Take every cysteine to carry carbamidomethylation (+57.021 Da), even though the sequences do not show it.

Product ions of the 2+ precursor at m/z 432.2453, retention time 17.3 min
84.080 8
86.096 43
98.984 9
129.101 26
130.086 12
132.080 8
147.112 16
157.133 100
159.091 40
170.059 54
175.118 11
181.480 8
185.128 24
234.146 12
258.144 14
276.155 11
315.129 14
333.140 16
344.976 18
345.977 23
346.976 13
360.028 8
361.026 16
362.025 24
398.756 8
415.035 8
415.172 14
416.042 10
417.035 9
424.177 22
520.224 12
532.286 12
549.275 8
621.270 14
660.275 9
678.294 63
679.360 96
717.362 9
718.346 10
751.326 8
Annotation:
| m/z | ion |
|---|---|
| 147.112 | y1 +K |
| 234.146 | y2 +S |
| 679.360 | y7 |
| 185.128 | b2 +AI |
| 129.101 | y1-H2O |
| 130.086 | y1-NH3 |
| 157.133 | a2 |
| 333.140 | internal-SSSA |
| 84.080 | imm K-NH3 |
| 86.096 | imm L/I |
Sequence: AISSSAISK
ID confidence: 90%
PTMs: none; Chemical formula: C36H66N10O14; Calculated monoisotopic mass: 862.4760 Da; Bonds covered: 3 of 8; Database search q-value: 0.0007; Source protein: Cleavage and polyadenylation specificity factor subunit 7 (CPSF7, Q8N684); Residues: 346-354; Organism: Homo sapiens; Observed mass: 862.476 Da

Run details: The sample was sourced from Homo sapiens. Recorded for this sample: strain: HEK293T; material: cells; genotype: overexpression of FLAG-tagged LARS; extract: anti-FLAG affinity purification, in-gel digest of LARS band. Cleaved with trypsin. Source instrument: Orbitrap Eclipse.